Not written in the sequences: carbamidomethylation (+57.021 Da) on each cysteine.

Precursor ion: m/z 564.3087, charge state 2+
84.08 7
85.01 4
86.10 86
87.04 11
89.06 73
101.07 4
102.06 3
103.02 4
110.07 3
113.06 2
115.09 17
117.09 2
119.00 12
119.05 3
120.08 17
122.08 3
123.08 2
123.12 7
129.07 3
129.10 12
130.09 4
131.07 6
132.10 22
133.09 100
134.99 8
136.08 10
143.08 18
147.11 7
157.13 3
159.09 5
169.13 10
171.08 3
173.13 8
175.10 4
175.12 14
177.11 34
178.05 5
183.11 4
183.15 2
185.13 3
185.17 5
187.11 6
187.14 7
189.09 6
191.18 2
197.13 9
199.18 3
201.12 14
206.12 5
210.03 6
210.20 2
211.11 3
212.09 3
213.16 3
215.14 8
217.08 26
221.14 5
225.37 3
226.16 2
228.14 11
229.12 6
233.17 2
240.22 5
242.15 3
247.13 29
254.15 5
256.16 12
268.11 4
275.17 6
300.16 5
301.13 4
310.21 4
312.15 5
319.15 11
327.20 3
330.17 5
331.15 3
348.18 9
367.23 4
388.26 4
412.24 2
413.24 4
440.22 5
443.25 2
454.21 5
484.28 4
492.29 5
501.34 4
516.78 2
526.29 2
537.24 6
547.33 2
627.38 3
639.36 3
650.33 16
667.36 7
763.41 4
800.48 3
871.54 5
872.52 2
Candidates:
  INWGPVLTDL | 0.99
PTMs: none
Molecular formula: C53H82N12O15
Mass error: +0.5 ppm
Intensity explained: 26%
Backbone bonds with an ion: 5 of 9
Organism: Saccharomyces cerevisiae
Precursor neutral mass: 1126.603 Da
Specificity: one end was not made by the enzyme
Identified fragments:
imm L/I	86.10
y1	132.10
imm W	159.09
b2-NH3	211.11
b2	228.14
y2-H2O	229.12
y2	247.13
internal GPV	254.15
internal PVL	310.21
y3-H2O	330.17
y3	348.18
internal GPVL	367.23
y4-H2O	443.25
b4-NH3	454.21
internal PVLTD	526.29
a6	639.36
b6-NH3	650.33
b6	667.36
b7-NH3	763.41

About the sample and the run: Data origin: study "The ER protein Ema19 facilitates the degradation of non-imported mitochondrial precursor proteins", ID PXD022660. Species in the dataset: Chlamydomonas reinhardtii and Saccharomyces cerevisiae. The sample: material: cell lysate; medium: full medium with 2% glucose; extract: GFP-Trap co-immunoprecipitation, on-bead tryptic digest. Proteolysis was carried out with trypsin. The peptides were measured on Q Exactive HF. Multiply charged fragments may be listed at their singly charged m/z, since the data were charge-deconvoluted.